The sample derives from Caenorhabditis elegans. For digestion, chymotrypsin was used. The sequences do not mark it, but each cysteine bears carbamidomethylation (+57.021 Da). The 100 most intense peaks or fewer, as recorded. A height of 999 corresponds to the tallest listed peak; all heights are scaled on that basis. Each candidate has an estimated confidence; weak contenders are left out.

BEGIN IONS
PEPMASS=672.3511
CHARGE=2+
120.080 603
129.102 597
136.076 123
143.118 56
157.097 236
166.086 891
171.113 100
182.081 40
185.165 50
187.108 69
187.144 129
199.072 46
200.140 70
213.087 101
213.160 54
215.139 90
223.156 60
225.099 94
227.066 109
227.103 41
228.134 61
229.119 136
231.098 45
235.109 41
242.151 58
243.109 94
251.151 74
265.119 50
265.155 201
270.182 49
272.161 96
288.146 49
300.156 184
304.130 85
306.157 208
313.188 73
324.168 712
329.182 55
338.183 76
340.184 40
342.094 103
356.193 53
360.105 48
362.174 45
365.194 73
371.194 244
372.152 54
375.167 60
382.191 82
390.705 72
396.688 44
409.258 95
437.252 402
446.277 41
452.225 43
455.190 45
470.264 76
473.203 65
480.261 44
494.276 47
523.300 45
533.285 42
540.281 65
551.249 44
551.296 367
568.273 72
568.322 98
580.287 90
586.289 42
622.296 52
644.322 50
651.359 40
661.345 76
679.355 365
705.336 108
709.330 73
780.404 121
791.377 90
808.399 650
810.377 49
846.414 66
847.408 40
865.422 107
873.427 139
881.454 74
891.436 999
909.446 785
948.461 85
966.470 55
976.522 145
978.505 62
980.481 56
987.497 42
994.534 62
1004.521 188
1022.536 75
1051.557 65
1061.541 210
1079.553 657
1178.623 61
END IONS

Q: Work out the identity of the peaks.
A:
166.086	y_1 +F
265.155	y_2 +V
187.108	b_2 +VS
324.168	b_3 +H
437.252	b_4 +I
551.296	b_5 +N
679.355	b_6 +Q
340.184	b_6++
808.399	b_7 +E
909.446	b_8 +T
1022.536	b_9 +I
1079.553	b_10 +G
540.281	b_10++
1178.623	b_11 +V
306.157	b_3-H2O
533.285	b_5-H2O
661.345	b_6-H2O
791.377	b_7-NH3
891.436	b_8-H2O
1004.521	b_9-H2O
1061.541	b_10-H2O
409.258	a_4
523.300	a_5
651.359	a_6
780.404	a_7
881.454	a_8
994.534	a_9
1051.557	a_10
129.102	int. GV-CO
143.118	int. IG-CO
157.097	int. GV
171.113	int. IG
187.144	int. TI-CO
200.140	int. IN-CO
213.087	int. ET-H2O
215.139	int. TI
223.156	int. HI-CO
225.099	int. SH
228.134	int. IN
231.098	int. ET
243.109	int. NQ
251.151	int. HI
270.182	int. IGV
272.161	int. TIG
338.183	int. SHI
356.193	int. INQ
365.194	int. HIN
372.152	int. NQE
452.225	int. SHIN
473.203	int. NQET
120.080	F immonium

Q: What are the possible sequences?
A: VSHINQETIGVF - 0.99

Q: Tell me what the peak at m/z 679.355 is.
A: That's b_6 at m/z 679.355, in other words the first 6 residues (VSHINQ), charge 1+.

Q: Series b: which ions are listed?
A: b2, b3, b4, b5, b6, b7, b8, b9, b10 and b11.

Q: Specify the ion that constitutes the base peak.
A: That peak, m/z 891.436, is b_8-H2O: the first 8 residues (VSHINQET), charge 1+ after loss of water.